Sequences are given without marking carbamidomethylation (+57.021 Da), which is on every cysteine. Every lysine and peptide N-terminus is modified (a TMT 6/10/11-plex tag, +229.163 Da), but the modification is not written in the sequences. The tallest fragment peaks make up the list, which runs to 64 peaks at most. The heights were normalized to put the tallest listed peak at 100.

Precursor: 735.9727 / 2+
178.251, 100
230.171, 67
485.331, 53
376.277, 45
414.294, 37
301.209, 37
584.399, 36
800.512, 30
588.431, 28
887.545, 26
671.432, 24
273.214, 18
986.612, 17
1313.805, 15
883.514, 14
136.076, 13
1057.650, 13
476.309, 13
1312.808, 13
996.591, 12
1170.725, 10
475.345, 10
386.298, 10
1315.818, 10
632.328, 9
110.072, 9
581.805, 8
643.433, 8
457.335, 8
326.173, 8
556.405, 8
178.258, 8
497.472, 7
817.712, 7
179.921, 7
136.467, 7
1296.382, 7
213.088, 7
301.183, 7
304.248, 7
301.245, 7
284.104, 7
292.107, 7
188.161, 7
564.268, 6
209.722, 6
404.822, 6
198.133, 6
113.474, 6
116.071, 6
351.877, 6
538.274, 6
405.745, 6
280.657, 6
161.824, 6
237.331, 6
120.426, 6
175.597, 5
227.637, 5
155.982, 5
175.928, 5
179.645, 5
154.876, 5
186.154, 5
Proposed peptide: ALAVSPDLVK [0.99]
PTMs: only the fixed ones
Chemical formula: C62[13C]8H121N13[15N]2O18
Intensity explained: 58%
Cleavages seen: 8 of 9
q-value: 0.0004
From protein: DNA polymerase III subunit alpha (Dhaf_2410, B8FTK4)
Organism: Desulfitobacterium hafniense
Fragment assignments: 213.088 -> int PD | 230.171 -> cleaved tag | 273.214 -> a1 | 301.209 -> b1 | 326.173 -> int PDL | 376.277 -> y1 | 386.298 -> a2 | 414.294 -> b2 | 457.335 -> a3 | 475.345 -> y2 | 485.331 -> b3 | 556.405 -> a4 | 584.399 -> b4 | 588.431 -> y3 | 643.433 -> a5 | 671.432 -> b5 | 800.512 -> y5 | 883.514 -> b7 | 887.545 -> y6 | 986.612 -> y7 | 996.591 -> b8 | 1057.650 -> y8 | 1170.725 -> y9

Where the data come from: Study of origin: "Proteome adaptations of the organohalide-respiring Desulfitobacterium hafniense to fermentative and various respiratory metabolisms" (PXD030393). Organism of origin: Desulfitobacterium hafniense DCB-2. Recorded for this sample: strain: DCB-2; material: cells; extract: OFF-Gel peptide fraction; fraction: 04. The proteins had been digested by trypsin. MS/MS on Orbitrap Fusion Lumos, fragmentation by HCD.